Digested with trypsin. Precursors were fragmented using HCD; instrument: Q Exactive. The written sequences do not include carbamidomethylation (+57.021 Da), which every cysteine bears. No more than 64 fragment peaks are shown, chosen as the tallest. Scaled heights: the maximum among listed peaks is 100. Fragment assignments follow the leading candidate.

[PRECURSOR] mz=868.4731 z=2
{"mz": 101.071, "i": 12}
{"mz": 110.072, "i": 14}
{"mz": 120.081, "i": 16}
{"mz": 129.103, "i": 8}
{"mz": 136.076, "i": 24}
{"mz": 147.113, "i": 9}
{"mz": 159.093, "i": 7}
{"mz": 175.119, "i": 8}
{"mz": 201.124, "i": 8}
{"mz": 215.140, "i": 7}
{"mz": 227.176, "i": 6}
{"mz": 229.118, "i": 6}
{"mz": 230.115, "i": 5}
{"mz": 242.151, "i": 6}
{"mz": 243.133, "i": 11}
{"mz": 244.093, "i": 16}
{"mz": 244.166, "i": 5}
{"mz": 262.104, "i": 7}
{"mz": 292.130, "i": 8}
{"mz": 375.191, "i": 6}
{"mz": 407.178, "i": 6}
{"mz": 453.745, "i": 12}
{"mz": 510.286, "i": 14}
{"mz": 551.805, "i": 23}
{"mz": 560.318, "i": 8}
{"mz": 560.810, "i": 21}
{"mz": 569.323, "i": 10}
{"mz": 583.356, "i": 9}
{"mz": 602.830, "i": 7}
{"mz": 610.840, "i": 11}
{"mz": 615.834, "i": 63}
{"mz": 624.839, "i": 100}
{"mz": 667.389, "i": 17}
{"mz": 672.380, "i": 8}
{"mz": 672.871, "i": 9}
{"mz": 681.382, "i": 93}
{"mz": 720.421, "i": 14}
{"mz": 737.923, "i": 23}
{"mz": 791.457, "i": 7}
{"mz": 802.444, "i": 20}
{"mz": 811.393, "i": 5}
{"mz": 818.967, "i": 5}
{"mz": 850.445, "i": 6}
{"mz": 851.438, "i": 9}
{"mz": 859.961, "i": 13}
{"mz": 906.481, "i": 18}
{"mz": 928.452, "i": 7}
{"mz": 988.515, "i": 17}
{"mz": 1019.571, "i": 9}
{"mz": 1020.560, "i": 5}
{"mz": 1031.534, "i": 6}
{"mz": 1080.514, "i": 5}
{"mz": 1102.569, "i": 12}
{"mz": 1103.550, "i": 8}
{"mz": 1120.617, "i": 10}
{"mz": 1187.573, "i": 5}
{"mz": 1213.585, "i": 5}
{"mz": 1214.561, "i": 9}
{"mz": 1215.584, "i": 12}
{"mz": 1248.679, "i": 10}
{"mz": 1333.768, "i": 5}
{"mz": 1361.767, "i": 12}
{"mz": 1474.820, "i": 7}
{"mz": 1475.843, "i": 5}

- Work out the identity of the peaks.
  262.104 y2 +EN | 375.191 y3 +L | 583.356 b5 | 720.421 b6 +H | 791.457 b7 +A | 906.481 b8 +D | 453.745 b8++ | 1019.571 b9 +L | 510.286 b9++ | 1120.617 b10 +T | 560.810 b10++ | 1248.679 b11 +Q | 624.839 b11++ | 1361.767 b12 +L | 681.382 b12++ | 1474.820 b13 +L | 737.923 b13++ | 802.444 b14++ +E | 244.093 y2-H2O | 928.452 y8-NH3 | 551.805 b10-H2O++ | 615.834 b11-H2O++ | 672.380 b12-H2O++ | 672.871 b12-NH3++ | 1333.768 a12 | 859.961 precursor-NH3++ | 201.124 internal-DL-CO | 215.140 internal-LT | 227.176 internal-LL | 229.118 internal-DL | 230.115 internal-TQ | 242.151 internal-QL | 243.133 internal-LE | 101.071 immonium Q | 110.072 immonium H

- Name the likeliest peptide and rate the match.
  RLEIAHADLTQLLEN 0.99

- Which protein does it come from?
  Tubulin-specific chaperone A (TBCA, P80585, Gallus gallus), residues 70 to 84.

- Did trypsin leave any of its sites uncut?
  1 missed: after R1.